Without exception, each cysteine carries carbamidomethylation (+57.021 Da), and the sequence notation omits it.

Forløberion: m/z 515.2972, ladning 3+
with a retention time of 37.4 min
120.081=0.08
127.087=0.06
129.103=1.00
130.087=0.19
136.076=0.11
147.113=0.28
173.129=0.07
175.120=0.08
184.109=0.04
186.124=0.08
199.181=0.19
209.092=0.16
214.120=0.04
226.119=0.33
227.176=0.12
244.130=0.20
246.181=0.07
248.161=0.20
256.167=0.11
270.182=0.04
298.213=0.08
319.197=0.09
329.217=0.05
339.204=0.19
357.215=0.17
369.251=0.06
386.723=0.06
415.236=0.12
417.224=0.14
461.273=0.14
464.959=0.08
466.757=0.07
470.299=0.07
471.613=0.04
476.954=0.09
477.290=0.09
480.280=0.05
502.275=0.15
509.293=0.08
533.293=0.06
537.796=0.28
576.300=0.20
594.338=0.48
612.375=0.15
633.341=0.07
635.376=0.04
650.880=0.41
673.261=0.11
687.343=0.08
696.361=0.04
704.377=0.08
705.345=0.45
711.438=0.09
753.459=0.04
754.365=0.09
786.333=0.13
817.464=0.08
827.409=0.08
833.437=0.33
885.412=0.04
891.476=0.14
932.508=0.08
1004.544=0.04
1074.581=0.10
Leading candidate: DKLLAAVKEDAAATK (99%)
Elemental formula: C67H118N18O23
Error: +5.2 ppm
Explained intensity: 75%
Bond coverage: 13 of 14
Organism: Homo sapiens
Marked peaks: 147.113 -> y1, 248.161 -> y2, 319.197 -> y3, 461.273 -> y5, 576.300 -> y6, 705.345 -> y7, 833.437 -> y8, 417.224 -> y8++, 932.508 -> y9, 466.757 -> y9++, 502.275 -> y10++, 1074.581 -> y11, 537.796 -> y11++, 594.338 -> y12++, 650.880 -> y13++, 476.954 -> y14+++, 244.130 -> b2, 357.215 -> b3, 470.299 -> b4, 612.375 -> b6, 711.438 -> b7, 129.103 -> y1-H2O, 130.087 -> y1-NH3, 226.119 -> b2-H2O, 339.204 -> b3-H2O, 329.217 -> a3, 509.293 -> precursor-H2O+++, 199.181 -> int LL-CO, 214.120 -> int AAA, 227.176 -> int LL, 256.167 -> int LAA, 298.213 -> int LLA, 369.251 -> int LLAA, 477.290 -> y14+++ M+1

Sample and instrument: Sample species: Homo sapiens. The protease used was trypsin. The spectra were recorded with HCD fragmentation.